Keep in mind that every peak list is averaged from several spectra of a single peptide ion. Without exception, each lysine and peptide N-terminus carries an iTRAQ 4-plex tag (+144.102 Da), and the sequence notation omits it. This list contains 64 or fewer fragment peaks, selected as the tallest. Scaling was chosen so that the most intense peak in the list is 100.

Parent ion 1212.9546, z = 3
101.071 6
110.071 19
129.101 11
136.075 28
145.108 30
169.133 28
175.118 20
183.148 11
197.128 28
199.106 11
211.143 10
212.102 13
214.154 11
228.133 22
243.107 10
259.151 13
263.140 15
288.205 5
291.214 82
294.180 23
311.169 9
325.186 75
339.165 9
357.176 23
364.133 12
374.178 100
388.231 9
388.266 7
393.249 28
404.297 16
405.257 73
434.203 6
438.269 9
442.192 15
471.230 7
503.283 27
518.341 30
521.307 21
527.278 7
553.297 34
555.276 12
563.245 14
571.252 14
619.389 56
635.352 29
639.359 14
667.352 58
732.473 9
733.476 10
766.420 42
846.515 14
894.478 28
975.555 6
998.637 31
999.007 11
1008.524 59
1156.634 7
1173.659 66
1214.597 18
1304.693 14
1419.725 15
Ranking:
1. NDPPVVQNPINMDTTPVQLDMPTENITINK - very strong, 99%
PTMs: only the fixed ones
Explained intensity: 80%
Residues the ladder does not order: P4-V5, P9-L19, P22-T23
Annotation:
m/z 291.214: y(1)
m/z 405.257: y(2)
m/z 518.341: y(3)
m/z 619.389: y(4)
m/z 732.473: y(5)
m/z 846.515: y(6)
m/z 975.555: y(7)
m/z 1173.659: y(9)
m/z 1304.693: y(10)
m/z 1419.725: y(11)
m/z 259.151: b(1)
m/z 374.178: b(2)
m/z 471.230: b(3)
m/z 667.352: b(5)
m/z 766.420: b(6)
m/z 894.478: b(7)
m/z 1008.524: b(8)
m/z 388.231: y(2)-NH3
m/z 1156.634: y(9)-NH3
m/z 639.359: a(5)
m/z 169.133: int. PV-CO
m/z 183.148: int. PI-CO
m/z 197.128: int. PV
m/z 199.106: int. TP
m/z 211.143: int. PI
m/z 212.102: int. NP
m/z 228.133: int. VQ
m/z 243.107: int. QN
m/z 294.180: int. PPV
m/z 325.186: int. NPI
m/z 357.176: int. QLD
m/z 393.249: int. PPVV
m/z 438.269: int. PVQL
m/z 442.192: int. PTEN
m/z 521.307: int. PPVVQ
m/z 553.297: int. PVQLD
m/z 555.276: int. PTENI
m/z 571.252: int. PINMD
m/z 635.352: int. PPVVQN
m/z 101.071: immonium Q
m/z 145.108: intact tag

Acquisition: This one is from Plasmodium falciparum. The fragments were produced by HCD.